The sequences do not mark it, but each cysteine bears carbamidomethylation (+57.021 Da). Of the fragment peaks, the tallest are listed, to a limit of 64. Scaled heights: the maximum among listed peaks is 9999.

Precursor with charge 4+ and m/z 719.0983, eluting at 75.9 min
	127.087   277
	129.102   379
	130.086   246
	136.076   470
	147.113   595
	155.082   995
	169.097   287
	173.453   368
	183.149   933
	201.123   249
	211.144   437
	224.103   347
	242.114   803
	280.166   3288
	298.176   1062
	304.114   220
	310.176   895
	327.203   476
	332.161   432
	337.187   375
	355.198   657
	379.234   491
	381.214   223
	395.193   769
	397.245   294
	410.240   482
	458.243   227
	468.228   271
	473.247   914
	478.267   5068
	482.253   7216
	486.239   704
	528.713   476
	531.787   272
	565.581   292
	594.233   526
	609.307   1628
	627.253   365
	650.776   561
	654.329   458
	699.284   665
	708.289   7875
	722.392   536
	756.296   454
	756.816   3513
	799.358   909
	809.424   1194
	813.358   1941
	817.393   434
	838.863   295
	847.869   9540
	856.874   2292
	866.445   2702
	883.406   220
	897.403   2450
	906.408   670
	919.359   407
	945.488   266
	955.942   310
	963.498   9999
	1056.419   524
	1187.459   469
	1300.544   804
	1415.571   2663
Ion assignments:
m/z 147.113: y1
m/z 310.176: y2
m/z 381.214: y3
m/z 478.267: y4
m/z 609.307: y5
m/z 722.392: y6
m/z 809.424: y7
m/z 866.445: y8
m/z 963.498: y9
m/z 482.253: y9²⁺
m/z 531.787: y10²⁺
m/z 304.114: b3
m/z 627.253: b5
m/z 756.296: b6
m/z 919.359: b7
m/z 1056.419: b8
m/z 528.713: b8²⁺
m/z 1187.459: b9
m/z 594.233: b9²⁺
m/z 1300.544: b10
m/z 650.776: b10²⁺
m/z 1415.571: b11
m/z 708.289: b11²⁺
m/z 756.816: b12²⁺
m/z 813.358: b13²⁺
m/z 856.874: b14²⁺
m/z 906.408: b15²⁺
m/z 955.942: b16²⁺
m/z 129.102: y1-H2O
m/z 130.086: y1-NH3
m/z 945.488: y9-H2O
m/z 473.247: y9-H2O²⁺
m/z 699.284: b11-H2O²⁺
m/z 847.869: b14-H2O²⁺
m/z 897.403: b15-H2O²⁺
m/z 127.087: int(PG-CO)
m/z 155.082: int(PG)
m/z 169.097: int(PA)
m/z 183.149: int(PI-CO)
m/z 201.123: int(IS)
m/z 211.144: int(PI)
m/z 224.103: int(PGS-H2O)
m/z 242.114: int(PGS)
m/z 280.166: int(PIS-H2O)
m/z 298.176: int(PIS)
m/z 332.161: int(PAY)
m/z 355.198: int(PGSI)
m/z 397.245: int(PISV)
m/z 486.239: int(PGSIM)
m/z 136.076: Imm-Y
Top candidate: TSDWHEYHMLDPISVVPGSIMPAYK
Chance of being right: 0.99
Lower-ranked matches: none
Modified residues: none; Chemical formula: C131H193N31O38S2; Calculated monoisotopic mass: 2872.3564 Da; Error: +2.7 ppm; Bonds covered: 21 of 24; Protein match: Cbb3-type cytochrome c oxidase subunit CcoO (ccoO, A0AA86AN52); Taxon: Sulfurospirillum multivorans

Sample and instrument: Species listed for the study: Sulfurospirillum multivorans and Sulfurospirillum cavolei NBRC 109482. Conditions of this sample: material: cells; extract: crude extract, short SDS gel cleanup. Proteins were digested with trypsin. The measurements used Orbitrap Fusion as the mass spectrometer and HCD for fragmentation.